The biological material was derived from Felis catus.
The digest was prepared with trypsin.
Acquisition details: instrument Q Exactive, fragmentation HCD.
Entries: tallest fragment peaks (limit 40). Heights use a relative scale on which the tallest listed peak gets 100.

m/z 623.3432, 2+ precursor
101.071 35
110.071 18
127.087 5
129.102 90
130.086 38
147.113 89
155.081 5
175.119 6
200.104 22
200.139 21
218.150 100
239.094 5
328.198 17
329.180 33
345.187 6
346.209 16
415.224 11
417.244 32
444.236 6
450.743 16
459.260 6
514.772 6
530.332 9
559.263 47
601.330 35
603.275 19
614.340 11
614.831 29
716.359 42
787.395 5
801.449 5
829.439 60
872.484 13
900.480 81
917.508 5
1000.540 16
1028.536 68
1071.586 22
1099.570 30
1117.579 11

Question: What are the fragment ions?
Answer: 147.113: y1; 218.150: y2; 346.209: y3; 417.244: y4; 530.332: y5; 345.187: b3; 603.275: b5; 716.359: b6; 829.439: b7; 415.224: b7^2; 900.480: b8; 450.743: b8^2; 1028.536: b9; 514.772: b9^2; 1099.570: b10; 129.102: y1-H2O; 130.086: y1-NH3; 200.139: y2-H2O; 328.198: y3-H2O; 329.180: y3-NH3; 801.449: a7; 872.484: a8; 1000.540: a9; 1071.586: a10; 614.340: parent-H2O^2; 614.831: parent-NH3^2; 200.104: int(AQ); 101.071: imm(Q)

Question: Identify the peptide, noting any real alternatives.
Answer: TSREEILAQAK
Estimated probability: 99%